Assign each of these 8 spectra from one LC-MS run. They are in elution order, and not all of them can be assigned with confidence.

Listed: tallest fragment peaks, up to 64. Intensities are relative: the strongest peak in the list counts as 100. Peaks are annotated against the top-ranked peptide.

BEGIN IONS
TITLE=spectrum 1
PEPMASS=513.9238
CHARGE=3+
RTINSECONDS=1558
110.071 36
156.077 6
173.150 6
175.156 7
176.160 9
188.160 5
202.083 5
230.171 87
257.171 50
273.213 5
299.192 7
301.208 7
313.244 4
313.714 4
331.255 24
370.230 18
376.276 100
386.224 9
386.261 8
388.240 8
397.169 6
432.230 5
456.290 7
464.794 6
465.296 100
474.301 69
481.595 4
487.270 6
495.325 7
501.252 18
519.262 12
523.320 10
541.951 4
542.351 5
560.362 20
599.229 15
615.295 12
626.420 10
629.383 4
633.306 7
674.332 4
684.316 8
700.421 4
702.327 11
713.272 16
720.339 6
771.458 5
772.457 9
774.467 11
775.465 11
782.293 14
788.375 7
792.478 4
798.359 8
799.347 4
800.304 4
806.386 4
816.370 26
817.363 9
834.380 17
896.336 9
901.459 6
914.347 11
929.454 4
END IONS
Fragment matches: 110.071 [imm. H], 230.171 [cleaved tag], 257.171 [y2^2], 313.714 [y3^2], 376.276 [y1], 386.224 [b2-98], 397.169 [b1], 495.325 [y2-18], 501.252 [b3-98], 599.229 [b3], 615.295 [b4-98], 626.420 [y3], 702.327 [b5-98], 713.272 [b4], 782.293 [b5-18], 800.304 [b5], 816.370 [b6-98], 896.336 [b6-18], 914.347 [b6], 929.454 [b7-98]
Top hit: (tmt)-S(ph)SDNSNIHK(tmt)
Certainty: 0.95
Elemental formula: C55[13C]8H105N16[15N]2O24P | Monoisotopic mass: 1538.7496 Da | Precursor mass error: -0.0 ppm | Organism: Plasmodium falciparum | Order taken from the database: S2-D3

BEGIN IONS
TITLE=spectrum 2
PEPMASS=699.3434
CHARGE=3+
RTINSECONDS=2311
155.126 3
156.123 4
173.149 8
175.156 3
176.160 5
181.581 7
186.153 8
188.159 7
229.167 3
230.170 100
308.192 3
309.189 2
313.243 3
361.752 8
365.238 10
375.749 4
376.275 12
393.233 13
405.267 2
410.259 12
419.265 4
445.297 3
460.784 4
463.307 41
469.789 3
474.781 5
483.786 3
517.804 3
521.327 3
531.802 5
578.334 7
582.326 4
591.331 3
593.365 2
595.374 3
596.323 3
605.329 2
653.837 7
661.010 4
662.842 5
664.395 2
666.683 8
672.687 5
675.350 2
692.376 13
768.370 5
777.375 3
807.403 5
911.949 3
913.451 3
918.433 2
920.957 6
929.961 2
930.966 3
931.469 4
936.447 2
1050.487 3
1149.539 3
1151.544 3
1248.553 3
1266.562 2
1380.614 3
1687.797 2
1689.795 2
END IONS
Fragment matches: 230.170 [cleaved tag], 365.238 [a1], 375.749 [b2^2], 376.275 [y1], 393.233 [b1], 410.259 [b3-98^2], 445.297 [y2-18], 463.307 [y2], 474.781 [b4-98^2], 531.802 [b5-98^2], 578.334 [y3], 596.323 [b6-98^2], 653.837 [b7-98^2], 666.683 [parent-98^3], 675.350 [y4-17], 692.376 [y4], 768.370 [b9-98^2], 807.403 [y5], 918.433 [y6-18], 936.447 [y6], 1050.487 [y7], 1248.553 [y9-98]
Top hit: (tmt)-YK(tmt)S(ph)ENEDNDSK(tmt)
Certainty: 0.99
Elemental formula: C77[13C]12H142N18[15N]3O34P | Monoisotopic mass: 2095.0079 Da | Precursor mass error: +0.2 ppm | Order taken from the database: S3-E4

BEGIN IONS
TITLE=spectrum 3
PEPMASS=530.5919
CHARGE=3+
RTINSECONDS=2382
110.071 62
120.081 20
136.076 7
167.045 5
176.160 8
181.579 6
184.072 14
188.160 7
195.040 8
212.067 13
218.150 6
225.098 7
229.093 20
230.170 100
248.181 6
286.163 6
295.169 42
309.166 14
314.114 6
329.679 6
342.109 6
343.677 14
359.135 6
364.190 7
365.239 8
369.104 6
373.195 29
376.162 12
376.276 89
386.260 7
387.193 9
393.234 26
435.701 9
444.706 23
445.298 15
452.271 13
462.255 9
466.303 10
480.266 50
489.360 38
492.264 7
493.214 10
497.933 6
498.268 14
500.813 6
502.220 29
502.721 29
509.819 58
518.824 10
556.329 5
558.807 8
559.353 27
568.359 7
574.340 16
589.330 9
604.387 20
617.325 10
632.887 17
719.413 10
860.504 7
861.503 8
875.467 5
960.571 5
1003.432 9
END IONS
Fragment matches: 110.071 [imm. H], 136.076 [imm. Y], 225.098 [int(SH)], 230.170 [cleaved tag], 309.166 [b3^2], 343.677 [b4-98^2], 365.239 [a1], 376.276 [y1], 387.193 [b5-98^2], 393.234 [b1], 444.706 [b6-98^2], 452.271 [a2], 462.255 [b2-18], 480.266 [b2], 489.360 [y2], 497.933 [parent-98^3], 502.220 [b7-98^2], 502.721 [b7-98^2+i], 589.330 [a3], 604.387 [y3], 617.325 [b3], 719.413 [y4], 875.467 [y6-98], 1003.432 [b7-98]
Top hit: (tmt)-YSHS(ph)SDDIK(tmt)
Certainty: 0.90
Close rivals: (tmt)-YSHSS(ph)DDIK(tmt) [0.05]
Elemental formula: C60[13C]8H107N14[15N]2O25P | Monoisotopic mass: 1588.7540 Da | Precursor mass error: -0.1 ppm | Organism: Plasmodium falciparum | Order taken from the database: S4-S5

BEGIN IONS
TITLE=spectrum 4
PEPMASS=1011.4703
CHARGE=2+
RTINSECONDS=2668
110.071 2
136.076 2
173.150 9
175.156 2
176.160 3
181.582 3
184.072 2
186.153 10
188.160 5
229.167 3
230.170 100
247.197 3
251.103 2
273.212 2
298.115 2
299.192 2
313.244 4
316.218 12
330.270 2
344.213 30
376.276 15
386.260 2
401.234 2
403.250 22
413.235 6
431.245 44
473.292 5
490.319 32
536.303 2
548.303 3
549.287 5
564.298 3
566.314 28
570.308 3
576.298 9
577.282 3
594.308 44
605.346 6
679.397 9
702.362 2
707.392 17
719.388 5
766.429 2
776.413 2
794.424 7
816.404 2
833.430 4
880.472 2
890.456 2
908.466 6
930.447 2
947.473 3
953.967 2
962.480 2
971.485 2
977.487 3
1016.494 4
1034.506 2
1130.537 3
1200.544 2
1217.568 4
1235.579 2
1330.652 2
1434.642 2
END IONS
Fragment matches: 136.076 [imm. Y], 230.170 [cleaved tag], 251.103 [int(SY)], 316.218 [a1], 344.213 [b1], 376.276 [y1], 403.250 [a2], 413.235 [b2-18], 431.245 [b2], 473.292 [y2-17], 490.319 [y2], 566.314 [a3], 576.298 [b3-18], 577.282 [b3-17], 594.308 [b3], 605.346 [y3], 679.397 [a4], 702.362 [y4-17], 707.392 [b4], 719.388 [y4], 766.429 [a5], 776.413 [b5-18], 794.424 [b5], 816.404 [y5-17], 833.430 [y5], 880.472 [a6], 890.456 [b6-18], 908.466 [b6], 930.447 [y6-17], 947.473 [y6], 962.480 [parent-98^2], 977.487 [b7-98], 1016.494 [y7-98], 1130.537 [y8-98], 1217.568 [y9-98], 1330.652 [y10-98], 1434.642 [b11-98]
Top hit: (tmt)-NSYISNS(ph)NNNDNK(tmt)
Certainty: 0.99
Elemental formula: C74[13C]8H131N22[15N]2O33P | Monoisotopic mass: 2020.9257 Da | Precursor mass error: +0.2 ppm | Organism: Plasmodium falciparum | Order taken from the database: none

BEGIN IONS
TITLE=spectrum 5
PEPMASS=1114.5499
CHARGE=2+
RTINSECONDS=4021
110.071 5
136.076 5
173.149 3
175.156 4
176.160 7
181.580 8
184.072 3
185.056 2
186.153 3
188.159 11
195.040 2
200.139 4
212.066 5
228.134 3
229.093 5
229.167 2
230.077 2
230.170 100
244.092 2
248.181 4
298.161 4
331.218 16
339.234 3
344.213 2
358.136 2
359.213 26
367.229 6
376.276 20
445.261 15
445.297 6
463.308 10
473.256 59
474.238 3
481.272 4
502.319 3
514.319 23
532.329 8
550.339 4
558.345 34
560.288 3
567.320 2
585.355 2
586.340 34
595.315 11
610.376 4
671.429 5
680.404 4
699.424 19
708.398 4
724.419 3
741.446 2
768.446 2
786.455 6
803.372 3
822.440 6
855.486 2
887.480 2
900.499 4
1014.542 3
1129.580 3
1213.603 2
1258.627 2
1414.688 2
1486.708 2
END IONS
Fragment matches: 200.139 [int(NI-28)], 228.134 [int(NI)], 229.093 [int(NN)], 230.170 [cleaved tag], 244.092 [int(NE)], 331.218 [a1], 358.136 [int(NNE)], 359.213 [b1], 376.276 [y1], 445.261 [a2], 445.297 [y2-18], 463.308 [y2], 473.256 [b2], 532.329 [y3-98], 558.345 [a3], 586.340 [b3], 671.429 [a4], 699.424 [b4], 768.446 [b5-18], 786.455 [b5], 900.499 [b6], 1014.542 [b7]
Top hit: (tmt)-ENIISNNNENNIS(ph)SK(tmt)
Certainty: 0.85
Close rivals: (tmt)-ENIISNNNENNISS(ph)K(tmt) [0.10]
Elemental formula: C83[13C]8H153N24[15N]2O36P | Monoisotopic mass: 2227.0888 Da | Precursor mass error: -1.6 ppm | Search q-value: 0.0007 | Organism: Plasmodium falciparum | Order taken from the database: N8-S13

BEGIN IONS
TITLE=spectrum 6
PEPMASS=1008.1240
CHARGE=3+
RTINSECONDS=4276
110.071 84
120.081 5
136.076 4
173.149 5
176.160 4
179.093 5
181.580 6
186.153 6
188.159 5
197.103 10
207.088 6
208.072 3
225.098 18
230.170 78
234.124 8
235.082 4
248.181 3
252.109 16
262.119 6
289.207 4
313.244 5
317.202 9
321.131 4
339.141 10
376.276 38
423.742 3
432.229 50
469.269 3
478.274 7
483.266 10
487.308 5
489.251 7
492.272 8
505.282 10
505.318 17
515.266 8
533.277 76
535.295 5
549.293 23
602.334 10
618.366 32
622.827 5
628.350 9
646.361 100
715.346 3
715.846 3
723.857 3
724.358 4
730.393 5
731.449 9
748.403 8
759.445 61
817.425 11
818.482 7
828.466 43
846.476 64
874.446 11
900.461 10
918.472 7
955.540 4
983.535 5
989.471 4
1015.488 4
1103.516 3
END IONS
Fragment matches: 110.071 [imm. H], 120.081 [imm. F], 197.103 [int(SH-28)], 207.088 [int(SH-18)], 225.098 [int(SH)], 230.170 [cleaved tag], 234.124 [int(NF-28)], 252.109 [int(HN)], 262.119 [int(NF)], 289.207 [a1], 317.202 [b1], 321.131 [int(SHN-18)], 339.141 [int(SHN)], 376.276 [y1], 432.229 [b2], 483.266 [b7-18^2], 487.308 [y2-18], 492.272 [b7^2], 505.282 [a3], 505.318 [y2], 515.266 [b3-18], 533.277 [b3], 549.293 [b8^2], 602.334 [y3-17], 618.366 [a4], 622.827 [b9^2], 628.350 [b4-18], 646.361 [b4], 715.346 [b11-17^2], 715.846 [b11-17^2+i], 723.857 [b11^2], 724.358 [b11^2+i], 730.393 [y4-18], 731.449 [a5], 748.403 [y4], 759.445 [b5], 817.425 [y5-98], 818.482 [a6], 828.466 [b6-18], 846.476 [b6], 918.472 [y6-98], 955.540 [a7], 983.535 [b7]
Top hit: (tmt)-SDTIISHNFSDTTENDTS(ph)ENEK(tmt)
Certainty: 0.90
Close rivals: (tmt)-SDTIISHNFSDTTENDT(ph)SENEK(tmt) [0.10]
Elemental formula: C116[13C]8H195N30[15N]2O53P | Monoisotopic mass: 3021.3494 Da | Precursor mass error: +0.3 ppm | Organism: Plasmodium falciparum | Order taken from the database: S10-D11, T12-S18, E19-N20

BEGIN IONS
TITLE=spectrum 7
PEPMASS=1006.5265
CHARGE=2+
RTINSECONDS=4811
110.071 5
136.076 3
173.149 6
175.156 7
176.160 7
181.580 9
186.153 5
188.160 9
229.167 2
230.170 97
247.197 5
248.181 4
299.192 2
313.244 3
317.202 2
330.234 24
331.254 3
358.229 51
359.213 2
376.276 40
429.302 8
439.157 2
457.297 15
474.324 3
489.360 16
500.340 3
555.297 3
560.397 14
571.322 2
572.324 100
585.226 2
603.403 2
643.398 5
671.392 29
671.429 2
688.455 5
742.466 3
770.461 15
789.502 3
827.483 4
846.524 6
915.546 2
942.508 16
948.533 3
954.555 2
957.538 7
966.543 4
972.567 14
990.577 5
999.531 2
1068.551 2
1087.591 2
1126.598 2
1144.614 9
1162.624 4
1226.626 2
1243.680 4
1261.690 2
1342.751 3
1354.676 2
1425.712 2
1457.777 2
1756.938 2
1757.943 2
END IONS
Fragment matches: 230.170 [cleaved tag], 330.234 [a1], 358.229 [b1], 376.276 [y1], 429.302 [a2], 457.297 [b2], 489.360 [y2], 555.297 [b3-17], 560.397 [y3], 572.324 [b3], 643.398 [a4], 671.392 [b4], 671.429 [y4-17], 688.455 [y4], 742.466 [a5], 770.461 [b5], 789.502 [y5], 827.483 [b6], 846.524 [y6], 915.546 [y7-98], 942.508 [b7], 957.538 [parent-98^2], 972.567 [y8-98], 999.531 [b8], 1068.551 [b9-98], 1087.591 [y9-98], 1144.614 [y10-98], 1226.626 [b11-98], 1243.680 [y11-98], 1342.751 [y12-98], 1354.676 [b12-98], 1425.712 [b13-98], 1457.777 [y13-98]
Top hit: (tmt)-QVDVVGDGS(ph)GTQALK(tmt)
Certainty: 0.99
Elemental formula: C77[13C]8H145N20[15N]2O31P | Monoisotopic mass: 2011.0393 Da | Precursor mass error: -0.4 ppm | Organism: Plasmodium falciparum | Order taken from the database: none

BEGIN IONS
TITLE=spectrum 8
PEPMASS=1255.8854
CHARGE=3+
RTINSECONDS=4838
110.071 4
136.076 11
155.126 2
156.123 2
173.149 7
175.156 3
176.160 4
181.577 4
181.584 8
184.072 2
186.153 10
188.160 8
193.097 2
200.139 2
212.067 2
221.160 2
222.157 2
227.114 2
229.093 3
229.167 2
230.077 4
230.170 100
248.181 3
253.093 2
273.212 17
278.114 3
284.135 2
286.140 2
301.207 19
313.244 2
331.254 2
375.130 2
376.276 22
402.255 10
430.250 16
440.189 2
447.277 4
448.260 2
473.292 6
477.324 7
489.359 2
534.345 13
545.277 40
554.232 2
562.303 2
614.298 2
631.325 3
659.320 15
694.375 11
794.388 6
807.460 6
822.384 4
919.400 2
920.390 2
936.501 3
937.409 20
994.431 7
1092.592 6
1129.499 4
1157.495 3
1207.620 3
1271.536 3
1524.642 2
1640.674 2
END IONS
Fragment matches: 136.076 [imm. Y], 229.093 [int(NN)], 230.077 [int(DN)], 230.170 [cleaved tag], 273.212 [a1], 278.114 [int(NY)], 286.140 [int(GVE)], 301.207 [b1], 376.276 [y1], 402.255 [a2], 430.250 [b2], 477.324 [y2], 534.345 [y3], 545.277 [b3], 631.325 [a4], 659.320 [b4], 694.375 [y4], 794.388 [a5], 807.460 [y5], 822.384 [b5], 919.400 [b6-18], 920.390 [b6-17], 936.501 [y6], 937.409 [b6], 994.431 [b7], 1092.592 [y8], 1129.499 [a8], 1157.495 [b8], 1207.620 [y9], 1271.536 [b9]
Top hit: (tmt)-AEDNYDGYNS(ph)SGSRYNNINDDGVELC(cam)GTK(tmt)
Certainty: 0.25
Close rivals: (tmt)-AEDNYDGYNSS(ph)GSRYNNINDDGVELC(cam)GTK(tmt) [0.25]; (tmt)-AEDNYDGYNSSGSRY(ph)NNINDDGVELC(cam)GTK(tmt) [0.25]; (tmt)-AEDNYDGYNSSGS(ph)RYNNINDDGVELC(cam)GTK(tmt) [0.25]
Organism: Plasmodium falciparum

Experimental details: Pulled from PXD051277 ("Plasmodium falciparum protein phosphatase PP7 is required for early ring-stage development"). The sample originates from Plasmodium falciparum 3D7. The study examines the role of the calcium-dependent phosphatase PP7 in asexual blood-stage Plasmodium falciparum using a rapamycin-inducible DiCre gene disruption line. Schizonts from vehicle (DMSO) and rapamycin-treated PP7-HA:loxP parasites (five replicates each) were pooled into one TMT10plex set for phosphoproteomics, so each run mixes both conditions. The sample: strain: 3D7 DiCre PP7-HA:loxP; material: schizonts (saponin-lysed parasite pellet); medium: RPMI 1640 with Albumax II in human erythrocytes; extract: SMOAC phosphopeptide enrichment, basic reversed-phase fractionation; tmt channels: vehicle (DMSO) vs rapamycin-induced PP7 disruption, 5 each; fraction: fraction 4. Protein cleavage by trypsin. MS2 spectra: HCD, acquired on Orbitrap Eclipse.